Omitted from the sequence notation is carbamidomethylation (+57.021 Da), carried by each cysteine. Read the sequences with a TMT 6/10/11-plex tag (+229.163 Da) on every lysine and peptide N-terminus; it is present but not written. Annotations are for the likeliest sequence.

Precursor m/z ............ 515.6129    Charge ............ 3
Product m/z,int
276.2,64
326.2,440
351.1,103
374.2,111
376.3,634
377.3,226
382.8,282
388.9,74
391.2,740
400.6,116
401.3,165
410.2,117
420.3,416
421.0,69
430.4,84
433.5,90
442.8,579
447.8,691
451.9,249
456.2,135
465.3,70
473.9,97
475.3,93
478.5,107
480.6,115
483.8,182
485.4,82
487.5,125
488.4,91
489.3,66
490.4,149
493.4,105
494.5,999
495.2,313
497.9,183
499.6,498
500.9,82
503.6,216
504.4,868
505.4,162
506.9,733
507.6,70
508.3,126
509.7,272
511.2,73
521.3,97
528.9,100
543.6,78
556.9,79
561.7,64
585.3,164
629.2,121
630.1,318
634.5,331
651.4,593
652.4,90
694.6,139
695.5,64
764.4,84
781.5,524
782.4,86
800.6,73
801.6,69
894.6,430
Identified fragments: 376.3 is y1 | 504.4 is y2 | 651.4 is y3 | 326.2 is y3(2+) | 634.5 is b3 | 781.5 is b4 | 391.2 is b4(2+) | 894.6 is b5 | 447.8 is b5(2+) | 521.3 is b6(2+) | 764.4 is y4 or b4-NH3 | 509.7 is precursor-H2O(3+) | 377.3 is y1 M+1 | 505.4 is y2 M+1 | 652.4 is y3 M+1 | 782.4 is b4 M+1
Putative IDs:
* EM[Oxidation]QFLM[Oxidation]QK: 0.99
Elemental formula: C62[13C]8H115N13[15N]2O19S2
Error: +1.6 ppm
Explained intensity: 42%
Cleavages seen: 5 of 7
Protein: Microtubule-associated protein 1A (MAP1A, P78559)
Location: 211-218
Stretches of unproven order: E1-Q3

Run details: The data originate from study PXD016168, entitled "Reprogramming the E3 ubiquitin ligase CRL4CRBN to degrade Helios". Sample origin: Homo sapiens. The sample: run type: fraction series; strain: Jurkat; material: cells; health: T-cell acute lymphoblastic leukemia cell line; time: 4 hours; tmt channels: vehicle (DMSO) x3, ALV1 1 µM, ALV2 1 µM; fraction: 16. Cleavage enzyme: trypsin. Peptides were fragmented with CID and the spectra were recorded on Orbitrap Fusion Lumos. Fragment masses are of low resolution, good to about 0.5 m/z.